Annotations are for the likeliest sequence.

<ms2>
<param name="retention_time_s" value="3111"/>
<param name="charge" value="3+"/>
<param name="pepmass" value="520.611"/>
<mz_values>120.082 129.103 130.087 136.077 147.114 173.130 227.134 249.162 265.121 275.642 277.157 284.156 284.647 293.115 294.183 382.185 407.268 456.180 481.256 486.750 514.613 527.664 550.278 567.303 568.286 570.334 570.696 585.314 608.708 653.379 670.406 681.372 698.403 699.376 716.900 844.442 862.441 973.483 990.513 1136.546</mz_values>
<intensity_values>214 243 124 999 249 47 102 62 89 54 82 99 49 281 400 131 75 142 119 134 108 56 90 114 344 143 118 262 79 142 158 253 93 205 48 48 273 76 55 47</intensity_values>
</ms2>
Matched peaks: y1 = 147.114, y2 = 294.183, y3 = 407.268, y4 = 570.334, y5 = 699.376, y6 = 862.441, b5 = 585.314, b6 = 698.403, b8 = 990.513, y1-H2O = 129.103, y1-NH3 = 130.087, y2-NH3 = 277.157, b3-NH3 = 382.185, b4-NH3 = 481.256, b5-H2O = 567.303, b5-NH3 = 568.286, b5-H2O 2+ = 284.156, b5-NH3 2+ = 284.647, b6-NH3 = 681.372, b7-NH3 = 844.442, b8-NH3 = 973.483, b8-H2O 2+ = 486.750, b9-NH3 = 1136.546, a6 = 670.406, precursor-H2O 3+ = 514.613, int(YE-CO) = 265.121, int(YE) = 293.115, int(YEY) = 456.180, imm F = 120.082, imm Y = 136.077
Rank 1: QNRVSIYEYLFK
Reliability: 0.99
Modified residues: none | Molecular formula: C73H110N18O20 | Calculated monoisotopic mass: 1558.8144 Da | Share of listed intensity explained: 88% | Protein: 40S ribosomal protein S10 (LOC113508227, A0A7E5X3M5) | Protein's organism: Trichoplusia ni | Observed mass: 1558.811 Da | Residues whose order the peaks leave open: Q1-S5

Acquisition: The sample is from Trichoplusia ni. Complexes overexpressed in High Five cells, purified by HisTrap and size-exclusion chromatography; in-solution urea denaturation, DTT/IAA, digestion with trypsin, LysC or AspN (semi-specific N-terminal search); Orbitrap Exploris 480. The digestion used trypsin. Spectra were recorded on Orbitrap Exploris 480 using HCD fragmentation.